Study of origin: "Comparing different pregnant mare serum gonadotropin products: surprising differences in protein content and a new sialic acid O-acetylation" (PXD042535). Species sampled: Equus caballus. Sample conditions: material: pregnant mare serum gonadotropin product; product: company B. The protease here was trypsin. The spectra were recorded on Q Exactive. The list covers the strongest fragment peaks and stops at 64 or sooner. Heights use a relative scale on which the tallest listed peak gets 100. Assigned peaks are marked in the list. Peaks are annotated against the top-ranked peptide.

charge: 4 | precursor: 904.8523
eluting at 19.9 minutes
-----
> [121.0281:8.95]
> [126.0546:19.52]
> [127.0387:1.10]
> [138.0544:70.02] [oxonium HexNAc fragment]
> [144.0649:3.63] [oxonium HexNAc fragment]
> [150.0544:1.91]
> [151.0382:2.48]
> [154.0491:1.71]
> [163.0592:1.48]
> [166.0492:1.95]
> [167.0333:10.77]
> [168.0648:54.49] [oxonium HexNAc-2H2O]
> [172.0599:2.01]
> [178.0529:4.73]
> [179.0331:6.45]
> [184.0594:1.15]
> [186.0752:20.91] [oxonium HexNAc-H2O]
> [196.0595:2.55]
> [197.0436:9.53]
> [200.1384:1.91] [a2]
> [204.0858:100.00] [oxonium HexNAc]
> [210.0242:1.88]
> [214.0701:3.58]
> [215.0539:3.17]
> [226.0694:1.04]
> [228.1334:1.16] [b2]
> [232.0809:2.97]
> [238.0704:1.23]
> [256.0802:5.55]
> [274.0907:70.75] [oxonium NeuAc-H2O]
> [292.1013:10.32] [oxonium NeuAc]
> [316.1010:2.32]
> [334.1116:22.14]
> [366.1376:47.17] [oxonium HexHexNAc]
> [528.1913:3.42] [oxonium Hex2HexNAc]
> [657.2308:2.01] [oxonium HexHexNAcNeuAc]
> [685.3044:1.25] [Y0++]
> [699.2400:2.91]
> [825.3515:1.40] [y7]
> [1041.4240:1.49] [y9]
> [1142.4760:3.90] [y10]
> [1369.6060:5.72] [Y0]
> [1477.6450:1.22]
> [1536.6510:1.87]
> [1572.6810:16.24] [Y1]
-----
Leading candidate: N[Glycan:HexNAc5Hex4NeuAc2]ITSESTC[Carbamidomethyl]C[Carbamidomethyl]VAK with an M+1 precursor
Confidence: 0.90
Lower-ranked matches: none found
Modifications: an N-glycan of composition HexNAc5Hex4NeuAc2 on N1, carbamidomethylation on C8 and carbamidomethylation on C9 | Molecular formula: C139H231N23O83S2 | Theoretical neutral mass: 3614.4003 Da | Bond coverage: 3 of 11 | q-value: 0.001 | Protein: Glycoprotein hormones alpha chain (CGA, P01220) | Neutral mass: 3615.380 Da (M+1 peak) | Residues the ladder does not order: N1-I2, S4-E5, S6-K12